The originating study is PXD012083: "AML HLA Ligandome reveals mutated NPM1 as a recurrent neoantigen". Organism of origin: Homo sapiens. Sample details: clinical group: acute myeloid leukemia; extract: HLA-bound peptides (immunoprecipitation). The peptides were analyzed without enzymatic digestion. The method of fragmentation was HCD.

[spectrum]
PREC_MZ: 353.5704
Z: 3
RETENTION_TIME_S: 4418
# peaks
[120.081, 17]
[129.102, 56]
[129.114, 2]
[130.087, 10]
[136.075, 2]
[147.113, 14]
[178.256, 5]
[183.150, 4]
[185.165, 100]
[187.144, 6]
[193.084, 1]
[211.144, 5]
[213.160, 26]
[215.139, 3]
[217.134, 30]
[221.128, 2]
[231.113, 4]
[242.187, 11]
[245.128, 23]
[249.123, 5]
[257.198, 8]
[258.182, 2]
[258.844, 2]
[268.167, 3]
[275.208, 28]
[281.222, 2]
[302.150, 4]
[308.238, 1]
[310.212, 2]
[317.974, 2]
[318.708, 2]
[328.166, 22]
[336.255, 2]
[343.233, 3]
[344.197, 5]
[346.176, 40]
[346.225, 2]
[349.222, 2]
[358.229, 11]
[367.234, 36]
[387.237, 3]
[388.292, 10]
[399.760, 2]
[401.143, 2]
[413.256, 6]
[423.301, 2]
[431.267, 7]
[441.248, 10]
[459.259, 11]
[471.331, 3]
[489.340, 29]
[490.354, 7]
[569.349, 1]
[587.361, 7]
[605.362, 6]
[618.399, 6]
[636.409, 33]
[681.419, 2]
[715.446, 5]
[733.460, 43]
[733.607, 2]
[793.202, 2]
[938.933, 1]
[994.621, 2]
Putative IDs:
* LVIPFTIKK (secure, 99%)
PTMs: none | Calculated monoisotopic mass: 1057.6900 Da | Precursor error: -0.5 ppm | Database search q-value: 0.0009 | Protein match: Filamin-A (FLNA, P21333) | Location: 1793-1801 | Species: Homo sapiens | Measured neutral mass: 1057.689 Da | Residues whose order the peaks leave open: L1-V2
Fragment ions:
| m/z | ion |
|---|---|
| 147.113 | y_1 |
| 275.208 | y_2 |
| 388.292 | y_3 |
| 489.340 | y_4 |
| 636.409 | y_5 |
| 318.708 | y_5++ |
| 733.460 | y_6 |
| 367.234 | y_6++ |
| 213.160 | b_2 |
| 423.301 | b_4 |
| 129.102 | y_1-H2O |
| 130.087 | y_1-NH3 |
| 257.198 | y_2-H2O |
| 258.182 | y_2-NH3 |
| 471.331 | y_4-H2O |
| 618.399 | y_5-H2O |
| 715.446 | y_6-H2O |
| 358.229 | y_6-H2O++ |
| 185.165 | a_2 |
| 183.150 | int. IP-CO |
| 187.144 | int. TI-CO |
| 211.144 | int. IP |
| 215.139 | int. TI |
| 217.134 | int. PF-CO |
| 221.128 | int. FT-CO |
| 231.113 | int. FT-H2O |
| 242.187 | int. IK |
| 245.128 | int. PF |
| 249.123 | int. FT |
| 310.212 | int. VIP |
| 328.166 | int. PFT-H2O |
| 343.233 | int. TIK |
| 346.176 | int. PFT |
| 459.259 | int. IPFT |
| 120.081 | imm. F |